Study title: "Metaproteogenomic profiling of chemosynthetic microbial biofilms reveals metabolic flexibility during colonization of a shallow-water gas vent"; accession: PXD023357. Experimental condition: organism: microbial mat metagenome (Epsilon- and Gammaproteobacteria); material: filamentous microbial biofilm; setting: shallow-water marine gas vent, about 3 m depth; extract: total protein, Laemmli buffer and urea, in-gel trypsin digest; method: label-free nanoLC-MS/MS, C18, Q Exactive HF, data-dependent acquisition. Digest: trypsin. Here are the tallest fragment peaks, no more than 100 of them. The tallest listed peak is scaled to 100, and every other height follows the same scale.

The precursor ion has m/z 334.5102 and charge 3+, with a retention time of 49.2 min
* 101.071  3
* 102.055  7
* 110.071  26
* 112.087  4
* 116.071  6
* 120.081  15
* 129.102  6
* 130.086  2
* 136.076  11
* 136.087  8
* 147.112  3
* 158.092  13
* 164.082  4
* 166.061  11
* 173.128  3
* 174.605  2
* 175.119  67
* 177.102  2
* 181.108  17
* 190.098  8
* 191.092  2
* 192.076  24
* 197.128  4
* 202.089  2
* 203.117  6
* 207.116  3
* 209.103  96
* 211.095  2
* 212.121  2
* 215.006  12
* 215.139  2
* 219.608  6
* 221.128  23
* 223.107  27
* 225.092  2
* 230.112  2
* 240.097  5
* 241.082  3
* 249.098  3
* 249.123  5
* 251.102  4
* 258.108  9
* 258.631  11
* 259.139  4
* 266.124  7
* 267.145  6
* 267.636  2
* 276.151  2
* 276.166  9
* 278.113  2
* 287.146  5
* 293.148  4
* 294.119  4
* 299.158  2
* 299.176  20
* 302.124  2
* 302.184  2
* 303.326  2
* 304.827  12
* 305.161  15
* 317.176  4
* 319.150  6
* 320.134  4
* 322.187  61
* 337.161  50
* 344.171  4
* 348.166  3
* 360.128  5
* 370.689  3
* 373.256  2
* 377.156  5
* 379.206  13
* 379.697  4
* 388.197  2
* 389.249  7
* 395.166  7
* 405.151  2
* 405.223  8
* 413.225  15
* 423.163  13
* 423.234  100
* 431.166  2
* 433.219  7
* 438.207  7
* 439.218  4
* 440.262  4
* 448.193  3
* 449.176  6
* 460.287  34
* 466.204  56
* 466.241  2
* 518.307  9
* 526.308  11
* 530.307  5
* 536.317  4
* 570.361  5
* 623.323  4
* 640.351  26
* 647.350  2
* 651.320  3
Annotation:
101.071: imm. Q
102.055: imm. E
110.071: imm. H
112.087: imm. R-NH3
120.081: imm. F
158.092: y1-NH3
175.119: y1
181.108: a2
191.092: b2-H2O
197.128: int(LT-H2O)
203.117: y3-H2O^2
209.103: b2
212.121: y3^2
215.139: int(LT)
221.128: int(TF-CO)
225.092: b4-NH3^2
230.112: int(QE-CO)
240.097: int(QE-H2O)
249.123: int(TF)
258.108: int(QE)
266.124: int(HQ)
305.161: y2-NH3
319.150: b3-H2O
320.134: b3-NH3
322.187: y2
337.161: b3
377.156: int(HQE-H2O)
395.166: int(HQE)
405.223: y3-H2O
423.234: y3
438.207: a4
448.193: b4-H2O
449.176: b4-NH3
466.204: b4
518.307: y4-H2O
536.317: y4
647.350: y5-H2O
Ranking: {"AHQELTFR": "very high, 99%"}
PTMs: none; Calculated mass: 1000.5090 Da; Cleavages seen: 6 of 7; Residues the ladder does not order: A1-H2